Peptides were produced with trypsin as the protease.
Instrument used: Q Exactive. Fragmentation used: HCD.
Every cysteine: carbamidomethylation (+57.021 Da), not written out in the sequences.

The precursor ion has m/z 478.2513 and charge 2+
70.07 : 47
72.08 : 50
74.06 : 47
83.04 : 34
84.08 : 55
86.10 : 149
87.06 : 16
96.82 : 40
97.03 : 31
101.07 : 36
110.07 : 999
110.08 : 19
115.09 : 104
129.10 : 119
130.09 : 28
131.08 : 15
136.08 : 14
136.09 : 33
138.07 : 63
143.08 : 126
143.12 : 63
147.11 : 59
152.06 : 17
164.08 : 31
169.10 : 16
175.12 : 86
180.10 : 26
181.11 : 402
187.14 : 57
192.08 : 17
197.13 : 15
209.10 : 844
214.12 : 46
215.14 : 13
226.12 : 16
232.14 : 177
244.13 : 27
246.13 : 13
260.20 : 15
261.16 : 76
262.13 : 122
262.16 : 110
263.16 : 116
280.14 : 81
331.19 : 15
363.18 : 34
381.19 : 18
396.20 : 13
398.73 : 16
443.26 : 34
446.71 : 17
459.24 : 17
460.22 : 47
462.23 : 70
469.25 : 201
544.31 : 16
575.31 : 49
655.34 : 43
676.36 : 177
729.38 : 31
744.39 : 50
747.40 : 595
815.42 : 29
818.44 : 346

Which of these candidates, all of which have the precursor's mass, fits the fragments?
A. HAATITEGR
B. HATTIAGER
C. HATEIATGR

HAATITEGR, labeled A. Looking at matched b and y ions, we get 10 for A, 4 for B and 5 for C.

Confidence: very high, 99%
Explained peaks: immonium T 74.06 | immonium L/I 86.10 | immonium H 110.07 | int AA-CO 115.09 | int AA 143.08 | y1 175.12 | a2 181.11 | int TI-CO 187.14 | int TI-H2O 197.13 | b2 209.10 | int TI 215.14 | int AAT-H2O 226.12 | y2 232.14 | int AAT 244.13 | b3-H2O 262.13 | b3 280.14 | b4-H2O 363.18 | b4 381.19 | y4 462.23 | parent-H2O++ 469.25 | y5 575.31 | y6 676.36 | y7 747.40 | y8 818.44